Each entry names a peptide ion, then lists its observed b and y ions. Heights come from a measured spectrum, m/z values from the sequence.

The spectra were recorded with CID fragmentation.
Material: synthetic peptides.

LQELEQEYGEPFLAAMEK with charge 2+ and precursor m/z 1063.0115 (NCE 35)
371.1925 : 5 <b3> | 407.1959 : 5 <y3> | 478.2330 : 13 <y4> | 484.2766 : 4 <b4>
518.2626 : 1 <y9++> | 549.2701 : 13 <y5> | 613.3192 : 6 <b5> | 628.3050 : 1 <y11++>
662.3542 : 7 <y6> | 692.8263 : 1 <y12++> | 741.3777 : 7 <b6> | 809.4226 : 2 <y7>
821.3769 : 1 <y14++> | 870.4203 : 15 <b7> | 877.9189 : 1 <y15++> | 906.4753 : 100 <y8>
942.4402 : 7 <y16++> | 1006.4695 : 2 <y17++> | 1033.4836 : 25 <b8> | 1035.5179 : 21 <y9>
1090.5051 : 6 <b9> | 1092.5394 : 70 <y10> | 1219.5477 : 36 <b10> | 1255.6028 : 53 <y11>
1316.6005 : 1 <b11> | 1384.6454 : 24 <y12> | 1463.6689 : 5 <b12> | 1512.7039 : 17 <y13>
1576.7529 : 7 <b13> | 1641.7465 : 9 <y14> | 1647.7900 : 8 <b14> | 1718.8271 : 6 <b15>
1754.8306 : 4 <y15> | 1849.8677 : 2 <b16> | 1883.8732 : 2 <y16> | 1978.9103 : 1 <b17>

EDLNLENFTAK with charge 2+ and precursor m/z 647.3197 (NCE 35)
218.1499 : 6 <y2> | 245.0768 : 5 <b2> | 319.1976 : 16 <y3> | 358.1609 : 4 <b3>
411.7214 : 1 <y7++> | 466.2660 : 18 <y4> | 468.7429 : 6 <y8++> | 472.2038 : 7 <b4>
525.2849 : 12 <y9++> | 580.3090 : 46 <y5> | 582.7984 : 2 <y10++> | 585.2878 : 16 <b5>
709.3515 : 100 <y6> | 714.3304 : 6 <b6> | 822.4356 : 42 <y7> | 828.3734 : 2 <b7>
936.4785 : 27 <y8> | 975.4418 : 3 <b8> | 1049.5626 : 8 <y9> | 1076.4895 : 3 <b9>
1147.5266 : 2 <b10> | 1164.5895 : 3 <y10>

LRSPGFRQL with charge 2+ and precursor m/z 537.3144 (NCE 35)
256.1530 : 1 <b5++> | 260.1605 : 1 <y2> | 270.1924 : 8 <b2> | 282.1686 : 1 <y4++>
357.2245 : 6 <b3> | 359.2057 : 2 <y6++> | 402.7218 : 1 <y7++> | 407.7378 : 21 <b7++>
454.2773 : 2 <b4> | 471.7670 : 10 <b8++> | 480.7723 : 100 <y8++> | 511.2987 : 4 <b5>
563.3300 : 1 <y4> | 620.3515 : 3 <y5> | 658.3671 : 6 <b6> | 717.4042 : 17 <y6>
804.4363 : 20 <y7> | 814.4683 : 2 <b7> | 942.5268 : 1 <b8> | 960.5374 : 1 <y8>

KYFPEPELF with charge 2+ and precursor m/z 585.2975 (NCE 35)
166.0863 : 5 <y1> | 279.1703 : 24 <y2> | 292.1656 : 6 <b2> | 381.6947 : 1 <b6++>
408.2129 : 1 <y3> | 439.2340 : 79 <b3> | 446.2160 : 5 <b7++> | 502.7580 : 60 <b8++>
505.2657 : 92 <y4> | 536.2867 : 7 <b4> | 634.3083 : 4 <y5> | 665.3293 : 87 <b5>
731.3610 : 100 <y6> | 762.3821 : 4 <b6> | 878.4294 : 10 <y7> | 891.4247 : 52 <b7>
1004.5088 : 60 <b8> | 1041.4928 : 1 <y8>

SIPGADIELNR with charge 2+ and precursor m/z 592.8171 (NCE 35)
175.1190 : 1 <y1> | 201.1234 : 1 <b2> | 289.1619 : 1 <y2> | 355.1976 : 1 <b4>
380.2034 : 1 <y6++> | 402.2459 : 1 <y3> | 426.2347 : 1 <b5> | 444.2327 : 1 <y8++>
492.7591 : 100 <y9++> | 531.2885 : 1 <y4> | 541.2617 : 1 <b6> | 549.3011 : 1 <y10++>
644.3726 : 1 <y5> | 654.3457 : 1 <b7> | 759.3995 : 1 <y6> | 783.3883 : 1 <b8>
830.4366 : 1 <y7> | 887.4581 : 1 <y8> | 896.4724 : 1 <b9> | 984.5109 : 5 <y9>
1010.5153 : 1 <b10>

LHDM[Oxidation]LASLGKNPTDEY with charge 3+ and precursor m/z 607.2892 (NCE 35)
182.0812 : 6 <y1> | 251.1503 : 1 <b2> | 257.1099 : 1 <b4++> | 311.1237 : 5 <y2>
313.6520 : 1 <b5++> | 349.1705 : 5 <b6++> | 366.1772 : 1 <b3> | 392.6866 : 3 <b7++>
426.1507 : 9 <y3> | 433.6982 : 1 <y7++> | 449.2286 : 39 <b8++> | 462.2089 : 4 <y8++>
477.7393 : 7 <b9++> | 513.2126 : 1 <b4> | 518.7509 : 8 <y9++> | 527.1984 : 2 <y4>
541.7868 : 24 <b10++> | 562.2669 : 9 <y10++> | 597.7855 : 5 <y11++> | 598.8082 : 11 <b11++>
624.2512 : 13 <y5> | 626.2966 : 3 <b5> | 647.3347 : 3 <b12++> | 654.3275 : 1 <y12++>
697.8585 : 22 <b13++> | 727.8452 : 1 <y13++> | 738.2941 : 11 <y6> | 755.3719 : 55 <b14++>
784.3658 : 9 <b7> | 785.3587 : 3 <y14++> | 819.8932 : 100 <b15++> | 853.8881 : 9 <y15++>
866.3890 : 6 <y7> | 897.4499 : 4 <b8> | 923.4105 : 36 <y8> | 954.4713 : 2 <b9>
1036.4945 : 1 <y9> | 1082.5663 : 1 <b10> | 1123.5266 : 3 <y10> | 1196.6093 : 1 <b11>

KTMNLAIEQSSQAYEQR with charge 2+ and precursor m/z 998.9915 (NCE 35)
303.1775 : 6 <y2> | 361.1904 : 1 <b3> | 432.2201 : 8 <y3> | 451.2442 : 1 <b8++>
475.2333 : 2 <b4> | 484.7253 : 4 <y8++> | 515.2735 : 1 <b9++> | 588.3174 : 7 <b5>
595.2834 : 15 <y4> | 602.3055 : 1 <b11++> | 659.3545 : 13 <b6> | 666.3206 : 24 <y5>
666.3348 : 24 <b12++> | 669.8179 : 2 <y11++> | 705.3364 : 2 <y12++> | 761.8784 : 1 <y13++>
772.4386 : 34 <b7> | 783.3851 : 2 <b14++> | 794.3792 : 14 <y6> | 881.4112 : 27 <y7>
884.4202 : 7 <y15++> | 901.4811 : 21 <b8> | 911.9356 : 5 <b16++> | 934.9440 : 33 <y16++>
968.4432 : 57 <y8> | 1029.5398 : 14 <b9> | 1096.5018 : 50 <y9> | 1116.5718 : 9 <b10>
1203.6038 : 6 <b11> | 1225.5443 : 100 <y10> | 1331.6624 : 10 <b12> | 1338.6284 : 66 <y11>
1402.6995 : 13 <b13> | 1409.6655 : 63 <y12> | 1522.7496 : 13 <y13> | 1565.7628 : 12 <b14>
1636.7925 : 10 <y14> | 1694.8054 : 14 <b15> | 1767.8330 : 7 <y15> | 1822.8640 : 6 <b16>
1868.8807 : 4 <y16>

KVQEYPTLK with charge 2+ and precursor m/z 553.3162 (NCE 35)
228.1707 : 12 <b2> | 243.1396 : 1 <b4++> | 260.1969 : 8 <y2> | 311.1840 : 4 <y5++>
356.2292 : 5 <b3> | 361.2445 : 4 <y3> | 373.1976 : 1 <b6++> | 423.7214 : 2 <b7++>
439.7346 : 7 <y7++> | 458.2973 : 41 <y4> | 480.2635 : 1 <b8++> | 485.2718 : 19 <b4>
489.2687 : 7 <y8++> | 621.3607 : 56 <y5> | 648.3351 : 19 <b5> | 745.3879 : 2 <b6>
750.4033 : 39 <y6> | 846.4356 : 18 <b7> | 878.4618 : 100 <y7> | 959.5197 : 47 <b8>
977.5302 : 87 <y8>